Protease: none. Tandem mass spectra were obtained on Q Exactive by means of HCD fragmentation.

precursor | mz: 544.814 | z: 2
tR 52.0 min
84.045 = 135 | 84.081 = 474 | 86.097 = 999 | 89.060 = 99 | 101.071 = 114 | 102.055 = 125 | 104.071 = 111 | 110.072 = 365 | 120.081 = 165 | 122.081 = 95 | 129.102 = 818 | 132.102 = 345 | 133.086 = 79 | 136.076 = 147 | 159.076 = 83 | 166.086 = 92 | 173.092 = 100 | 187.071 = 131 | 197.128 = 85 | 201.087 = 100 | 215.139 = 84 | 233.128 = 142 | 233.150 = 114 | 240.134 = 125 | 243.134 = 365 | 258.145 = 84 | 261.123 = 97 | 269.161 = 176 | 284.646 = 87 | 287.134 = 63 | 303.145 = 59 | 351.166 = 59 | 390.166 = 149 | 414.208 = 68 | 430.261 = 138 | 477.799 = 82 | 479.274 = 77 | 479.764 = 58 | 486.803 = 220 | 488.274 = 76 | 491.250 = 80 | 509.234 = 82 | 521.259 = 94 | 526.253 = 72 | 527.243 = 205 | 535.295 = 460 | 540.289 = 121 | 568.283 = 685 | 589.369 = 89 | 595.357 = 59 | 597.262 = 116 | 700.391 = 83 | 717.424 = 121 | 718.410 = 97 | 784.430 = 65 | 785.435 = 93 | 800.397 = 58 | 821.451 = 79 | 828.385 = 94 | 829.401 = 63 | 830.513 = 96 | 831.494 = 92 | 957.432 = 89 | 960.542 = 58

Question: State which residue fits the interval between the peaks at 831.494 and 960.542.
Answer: The step is 129.048; glutamate (E) has residue mass 129.043 and matches it.

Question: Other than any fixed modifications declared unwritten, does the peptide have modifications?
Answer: None.

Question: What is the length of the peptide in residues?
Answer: 9 residues in total.

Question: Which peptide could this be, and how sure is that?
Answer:
1. KELSEKLEL 90%
2. KEIVTEEKI 5%
More than one sequence is compatible with the scan.

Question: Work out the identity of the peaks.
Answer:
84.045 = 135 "imm E-H2O" | 84.081 = 474 "imm K-NH3" | 86.097 = 999 "imm L/I" | 89.060 = 99 "n/a" | 101.071 = 114 "n/a" | 102.055 = 125 "imm E" | 104.071 = 111 "n/a" | 110.072 = 365 "n/a" | 120.081 = 165 "n/a" | 122.081 = 95 "n/a" | 129.102 = 818 "n/a" | 132.102 = 345 "y1" | 133.086 = 79 "n/a" | 136.076 = 147 "n/a" | 159.076 = 83 "n/a" | 166.086 = 92 "n/a" | 173.092 = 100 "n/a" | 187.071 = 131 "n/a" | 197.128 = 85 "n/a" | 201.087 = 100 "n/a" | 215.139 = 84 "n/a" | 233.128 = 142 "n/a" | 233.150 = 114 "n/a" | 240.134 = 125 "b2-H2O" | 243.134 = 365 "y2-H2O" | 258.145 = 84 "b2" | 261.123 = 97 "n/a" | 269.161 = 176 "n/a" | 284.646 = 87 "n/a" | 287.134 = 63 "n/a" | 303.145 = 59 "n/a" | 351.166 = 59 "n/a" | 390.166 = 149 "n/a" | 414.208 = 68 "n/a" | 430.261 = 138 "n/a" | 477.799 = 82 "n/a" | 479.274 = 77 "b8++" | 479.764 = 58 "n/a" | 486.803 = 220 "n/a" | 488.274 = 76 "n/a" | 491.250 = 80 "n/a" | 509.234 = 82 "n/a" | 521.259 = 94 "n/a" | 526.253 = 72 "n/a" | 527.243 = 205 "n/a" | 535.295 = 460 "n/a" | 540.289 = 121 "n/a" | 568.283 = 685 "n/a" | 589.369 = 89 "n/a" | 595.357 = 59 "n/a" | 597.262 = 116 "n/a" | 700.391 = 83 "y6-H2O" | 717.424 = 121 "n/a" | 718.410 = 97 "y6" | 784.430 = 65 "n/a" | 785.435 = 93 "n/a" | 800.397 = 58 "n/a" | 821.451 = 79 "n/a" | 828.385 = 94 "n/a" | 829.401 = 63 "n/a" | 830.513 = 96 "n/a" | 831.494 = 92 "y7" | 957.432 = 89 "n/a" | 960.542 = 58 "y8"